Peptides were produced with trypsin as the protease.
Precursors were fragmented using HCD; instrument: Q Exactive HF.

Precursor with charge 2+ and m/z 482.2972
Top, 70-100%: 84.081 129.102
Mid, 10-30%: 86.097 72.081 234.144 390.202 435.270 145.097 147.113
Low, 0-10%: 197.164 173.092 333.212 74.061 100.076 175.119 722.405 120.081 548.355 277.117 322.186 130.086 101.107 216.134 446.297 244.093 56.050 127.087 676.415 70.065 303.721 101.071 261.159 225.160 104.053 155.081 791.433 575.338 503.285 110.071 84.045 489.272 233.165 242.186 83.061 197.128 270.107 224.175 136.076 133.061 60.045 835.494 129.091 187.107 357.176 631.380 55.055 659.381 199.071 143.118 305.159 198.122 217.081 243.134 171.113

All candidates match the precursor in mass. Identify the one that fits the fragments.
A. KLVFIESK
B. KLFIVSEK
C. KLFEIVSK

KLFEIVSK (C). b and y ions matched in the spectrum: 5 for A, 5 for B and 9 for C.

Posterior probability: 99%
Explained peaks: imm. S 60.05, imm. V 72.08, imm. E-H2O 84.05, imm. K-NH3 84.08, imm. L/I 86.10, a1 101.11, imm. F 120.08, y1-H2O 129.10, y1-NH3 130.09, y1 147.11, y2-H2O 216.13, b2-H2O 224.18, b2-NH3 225.16, y2 234.14, b2 242.19, y3 333.21, LFE internal 390.20, y4 446.30, FEIV internal 489.27, LFEI internal 503.29, y5 575.34, b5 631.38, y6 722.41, y7 835.49